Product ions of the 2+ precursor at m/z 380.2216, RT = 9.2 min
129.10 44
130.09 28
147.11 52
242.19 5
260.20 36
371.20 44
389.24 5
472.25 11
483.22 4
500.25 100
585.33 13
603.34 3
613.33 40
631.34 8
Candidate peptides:
1. NGKAELK - about even
Measured neutral mass: 758.429 Da
What each peak is: 147.11 y1, 260.20 y2, 389.24 y3, 371.20 b4, 500.25 b5, 613.33 b6, 129.10 y1-H2O, 130.09 y1-NH3, 242.19 y2-H2O, 483.22 b5-NH3, 472.25 a5, 585.33 a6

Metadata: Metaproteomic analysis of biological traces recovered from historical garments to identify proteins from humans, microbes and other organisms. Thirteen textile samples were analysed. Recorded for this sample: material: biological traces on historical clothing; extract: SDS-PAGE single band, trypsin digest. Enzymatic digestion was performed using trypsin. Tandem mass spectra were obtained on Orbitrap Astral.